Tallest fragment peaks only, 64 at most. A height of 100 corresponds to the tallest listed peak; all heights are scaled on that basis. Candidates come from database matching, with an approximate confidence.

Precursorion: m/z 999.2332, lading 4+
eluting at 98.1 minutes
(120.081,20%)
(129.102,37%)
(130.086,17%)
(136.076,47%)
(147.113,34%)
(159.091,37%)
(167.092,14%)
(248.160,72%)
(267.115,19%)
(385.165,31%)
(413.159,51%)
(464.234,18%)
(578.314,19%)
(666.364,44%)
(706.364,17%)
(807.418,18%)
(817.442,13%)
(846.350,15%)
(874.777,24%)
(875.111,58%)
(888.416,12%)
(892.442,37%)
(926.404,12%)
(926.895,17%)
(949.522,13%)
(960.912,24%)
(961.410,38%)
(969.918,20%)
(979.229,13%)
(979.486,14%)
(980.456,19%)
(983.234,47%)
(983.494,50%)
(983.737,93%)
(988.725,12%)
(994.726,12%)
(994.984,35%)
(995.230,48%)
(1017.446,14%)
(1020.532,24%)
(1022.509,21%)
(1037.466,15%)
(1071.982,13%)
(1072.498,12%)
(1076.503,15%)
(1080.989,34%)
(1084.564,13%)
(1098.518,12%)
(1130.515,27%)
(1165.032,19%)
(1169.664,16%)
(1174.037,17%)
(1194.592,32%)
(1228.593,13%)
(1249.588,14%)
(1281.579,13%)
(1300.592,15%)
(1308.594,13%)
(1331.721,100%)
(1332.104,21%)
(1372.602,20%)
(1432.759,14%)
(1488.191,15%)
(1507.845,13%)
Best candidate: AM[Oxidation]GHPC[Carbamidomethyl]EVFVIDTRTIDDSVSSQTPTLKWEITDTK
Est. probability: 90%
Runners-up: none found
Formula: C172H273N45O60S2 | Bonds covered: 14 of 34 | Protein match: Eukaryotic translation initiation factor 3 subunit I (LOC113494477, A0A7E5VK21) | Organism: Trichoplusia ni | Residues the ladder does not order: A1-H4, P5-D12, T13-D18, S22-Q23, P25-L27, E30-I31, T32-D33
Ion assignments:
(120.081,20%) <imm F>
(129.102,37%) <y1-H2O>
(130.086,17%) <y1-NH3>
(136.076,47%) <?>
(147.113,34%) <y1>
(159.091,37%) <imm W>
(167.092,14%) <?>
(248.160,72%) <y2>
(267.115,19%) <?>
(385.165,31%) <a4>
(413.159,51%) <b4>
(464.234,18%) <y4>
(578.314,19%) <?>
(666.364,44%) <y11 2+>
(706.364,17%) <y6>
(807.418,18%) <?>
(817.442,13%) <?>
(846.350,15%) <?>
(874.777,24%) <y23 3+>
(875.111,58%) <y23 3+ isotope>
(888.416,12%) <b24 3+>
(892.442,37%) <y7>
(926.404,12%) <?>
(926.895,17%) <?>
(949.522,13%) <?>
(960.912,24%) <?>
(961.410,38%) <?>
(969.918,20%) <?>
(979.229,13%) <?>
(979.486,14%) <?>
(980.456,19%) <?>
(983.234,47%) <p-CH4SO 4+>
(983.494,50%) <p-CH4SO 4+ isotope>
(983.737,93%) <p-CH4SO 4+ 2nd isotope>
(988.725,12%) <?>
(994.726,12%) <p-H2O 4+>
(994.984,35%) <p-NH3 4+>
(995.230,48%) <p-NH3 4+ isotope>
(1017.446,14%) <?>
(1020.532,24%) <y8>
(1022.509,21%) <?>
(1037.466,15%) <b18 2+>
(1071.982,13%) <b19-H2O 2+>
(1072.498,12%) <?>
(1076.503,15%) <?>
(1080.989,34%) <b19 2+>
(1084.564,13%) <?>
(1098.518,12%) <?>
(1130.515,27%) <b20 2+>
(1165.032,19%) <b21-H2O 2+>
(1169.664,16%) <?>
(1174.037,17%) <b21 2+>
(1194.592,32%) <y31 3+>
(1228.593,13%) <?>
(1249.588,14%) <b33 3+>
(1281.579,13%) <b23 2+>
(1300.592,15%) <?>
(1308.594,13%) <b12-CH4SO>
(1331.721,100%) <y11>
(1332.104,21%) <b24 2+>
(1372.602,20%) <b12>
(1432.759,14%) <y12>
(1488.191,15%) <?>
(1507.845,13%) <?>

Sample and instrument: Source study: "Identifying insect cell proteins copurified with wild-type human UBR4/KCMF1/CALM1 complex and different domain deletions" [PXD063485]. Species sampled: Trichoplusia ni. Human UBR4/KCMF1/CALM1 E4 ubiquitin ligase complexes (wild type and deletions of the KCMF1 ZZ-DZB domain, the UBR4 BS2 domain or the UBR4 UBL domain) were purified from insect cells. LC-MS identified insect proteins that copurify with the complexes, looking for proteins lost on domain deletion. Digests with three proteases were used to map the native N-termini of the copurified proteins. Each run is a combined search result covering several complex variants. Sample details: strain: High Five cells; material: purified recombinant human UBR4/KCMF1/CALM1 complex with copurified insect proteins; extract: HisTrap affinity and size-exclusion purification. Proteins were cut into peptides with trypsin. Note that the data were acquired on Orbitrap Exploris 480 with HCD fragmentation.